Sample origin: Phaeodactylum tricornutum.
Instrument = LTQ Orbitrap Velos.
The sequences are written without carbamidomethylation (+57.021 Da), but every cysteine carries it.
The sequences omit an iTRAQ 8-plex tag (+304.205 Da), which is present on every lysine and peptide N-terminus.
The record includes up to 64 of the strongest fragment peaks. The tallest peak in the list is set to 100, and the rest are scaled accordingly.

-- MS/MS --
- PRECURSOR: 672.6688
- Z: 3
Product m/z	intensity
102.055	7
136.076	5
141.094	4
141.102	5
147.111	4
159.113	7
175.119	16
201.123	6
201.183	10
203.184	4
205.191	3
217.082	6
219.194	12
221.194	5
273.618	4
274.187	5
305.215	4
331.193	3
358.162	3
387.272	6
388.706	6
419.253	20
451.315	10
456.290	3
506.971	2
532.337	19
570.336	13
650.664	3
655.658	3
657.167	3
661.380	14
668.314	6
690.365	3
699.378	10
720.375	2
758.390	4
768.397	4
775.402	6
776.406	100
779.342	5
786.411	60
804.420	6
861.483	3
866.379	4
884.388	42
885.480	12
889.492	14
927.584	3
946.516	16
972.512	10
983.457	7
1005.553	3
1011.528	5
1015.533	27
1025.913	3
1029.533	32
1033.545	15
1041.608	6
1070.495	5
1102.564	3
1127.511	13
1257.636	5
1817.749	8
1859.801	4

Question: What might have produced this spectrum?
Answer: NLEDIGSVSENS[+79.9663]LVR
Confidence: high, 99%

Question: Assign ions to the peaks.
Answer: [(175.119, "y1+ +R"), (274.187, "y2+ +V"), (387.272, "y3+ +L"), (668.314, "y5+ +NS[+79.9663]"), (884.388, "y7+ +SE"), (983.457, "y8+ +V"), (1070.495, "y9+ +S"), (1127.511, "y10+ +G"), (419.253, "b1+ +N"), (532.337, "b2+ +L"), (661.380, "b3+ +E"), (776.406, "b4+ +D"), (889.492, "b5+ +I"), (946.516, "b6+ +G"), (1033.545, "b7+ +S"), (456.290, "y4-H3PO4+"), (570.336, "y5-H3PO4+"), (699.378, "y6-H3PO4+"), (779.342, "y6-H2O+"), (786.411, "y7-H3PO4+"), (866.379, "y7-H2O+"), (885.480, "y8-H3PO4+"), (972.512, "y9-H3PO4+"), (1029.533, "y10-H3PO4+"), (1257.636, "y12-H3PO4+"), (1015.533, "b7-H2O+"), (1005.553, "a7+"), (217.082, "SE internal"), (358.162, "LED internal"), (102.055, "imm(E)"), (305.215, "cleaved tag")]